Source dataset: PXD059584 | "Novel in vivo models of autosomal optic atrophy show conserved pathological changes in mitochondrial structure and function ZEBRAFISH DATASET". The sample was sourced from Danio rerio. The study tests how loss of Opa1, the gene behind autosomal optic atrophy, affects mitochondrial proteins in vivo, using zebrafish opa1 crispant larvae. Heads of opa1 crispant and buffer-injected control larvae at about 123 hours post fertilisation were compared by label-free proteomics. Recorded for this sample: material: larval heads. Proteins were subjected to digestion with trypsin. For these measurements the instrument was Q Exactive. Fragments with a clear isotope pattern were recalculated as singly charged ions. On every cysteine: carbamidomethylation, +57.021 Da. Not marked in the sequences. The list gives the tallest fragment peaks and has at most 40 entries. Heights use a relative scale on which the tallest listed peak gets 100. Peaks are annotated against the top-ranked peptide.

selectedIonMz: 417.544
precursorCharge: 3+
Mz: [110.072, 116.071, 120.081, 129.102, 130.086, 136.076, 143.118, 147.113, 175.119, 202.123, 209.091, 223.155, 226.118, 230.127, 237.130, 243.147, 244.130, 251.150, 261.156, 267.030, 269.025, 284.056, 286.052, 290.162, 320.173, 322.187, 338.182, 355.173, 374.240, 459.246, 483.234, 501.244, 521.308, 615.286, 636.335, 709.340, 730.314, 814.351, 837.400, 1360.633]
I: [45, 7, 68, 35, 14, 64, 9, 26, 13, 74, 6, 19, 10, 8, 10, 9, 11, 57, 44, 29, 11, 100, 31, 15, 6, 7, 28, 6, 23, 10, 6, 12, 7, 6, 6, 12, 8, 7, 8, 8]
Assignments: imm F at 120.081 | imm Y at 136.076 | b2 at 251.150 | imm H at 110.072 | y2 at 261.156 | y1-H2O at 129.102 | b3 at 338.182 | y1 at 147.113 | y3 at 374.240 | a2 at 223.155 | y1-NH3 at 130.086 | b4 at 501.244 | y2-NH3 at 244.130 | y2-H2O at 243.147 | b6 at 730.314 | y4 at 521.308 | b4-H2O at 483.234 | b3-H2O at 320.173 | b5 at 615.286 | y5 at 636.335
Top candidate: HLSYNDFINK
Probability: 99%
Molecular formula: C57H83N15O17 | Matched intensity: 56% | Bonds covered: 8 of 9 | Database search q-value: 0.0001 | Protein: DNA topoisomerase 2 (top2b, Q1LUT2) | Neutral mass: 1249.610 Da